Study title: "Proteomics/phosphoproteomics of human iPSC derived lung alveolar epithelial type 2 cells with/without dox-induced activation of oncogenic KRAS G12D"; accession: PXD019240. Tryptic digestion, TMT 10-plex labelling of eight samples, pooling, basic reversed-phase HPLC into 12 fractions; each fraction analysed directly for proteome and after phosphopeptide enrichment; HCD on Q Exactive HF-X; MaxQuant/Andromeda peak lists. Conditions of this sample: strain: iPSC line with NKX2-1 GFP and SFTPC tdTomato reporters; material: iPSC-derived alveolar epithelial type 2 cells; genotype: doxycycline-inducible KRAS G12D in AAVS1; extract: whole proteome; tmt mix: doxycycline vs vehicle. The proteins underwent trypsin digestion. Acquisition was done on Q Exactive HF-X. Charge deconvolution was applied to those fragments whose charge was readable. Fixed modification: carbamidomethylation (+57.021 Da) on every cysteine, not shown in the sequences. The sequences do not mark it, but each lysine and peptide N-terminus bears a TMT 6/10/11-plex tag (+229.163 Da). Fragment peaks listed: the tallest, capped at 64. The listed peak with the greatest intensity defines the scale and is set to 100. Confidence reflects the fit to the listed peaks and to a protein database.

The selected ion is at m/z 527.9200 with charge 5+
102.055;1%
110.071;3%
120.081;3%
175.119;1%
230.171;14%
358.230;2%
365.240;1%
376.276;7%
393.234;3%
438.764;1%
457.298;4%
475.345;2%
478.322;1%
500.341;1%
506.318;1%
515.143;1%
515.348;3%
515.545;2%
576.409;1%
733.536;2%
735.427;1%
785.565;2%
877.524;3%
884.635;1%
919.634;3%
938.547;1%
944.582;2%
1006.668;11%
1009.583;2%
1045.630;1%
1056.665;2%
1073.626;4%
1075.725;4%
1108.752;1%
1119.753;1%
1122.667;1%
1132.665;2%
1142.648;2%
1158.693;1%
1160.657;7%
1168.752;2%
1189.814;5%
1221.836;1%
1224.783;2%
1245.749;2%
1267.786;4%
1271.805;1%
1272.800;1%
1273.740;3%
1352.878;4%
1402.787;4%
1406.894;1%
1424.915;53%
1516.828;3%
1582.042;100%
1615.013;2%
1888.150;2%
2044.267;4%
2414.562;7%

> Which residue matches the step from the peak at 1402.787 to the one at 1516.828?
With a residue mass of 114.043, asparagine (N) matches the gap of 114.041.

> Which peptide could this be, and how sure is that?
1. VKEEESLENISSVKK (confidence 99%)

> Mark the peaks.
376.276 -> y1 +K; 733.536 -> y2 +K; 919.634 -> y4 +SV; 1006.668 -> y5 +S; 1119.753 -> y6 +I; 944.582 -> b4; 1073.626 -> b5 +E; 1160.657 -> b6 +S; 1273.740 -> b7 +L; 1402.787 -> b8 +E; 1516.828 -> b9 +N; 1142.648 -> b6-18; 1045.630 -> a5; 1132.665 -> a6; 1245.749 -> a7; 102.055 -> immonium E; 230.171 -> tag ion

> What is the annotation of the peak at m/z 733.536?
The signal at m/z 733.536 corresponds to y2, namely the last 2 residues (KK), charge 1+.

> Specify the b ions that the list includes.
b4, b5, b6, b7, b8 and b9.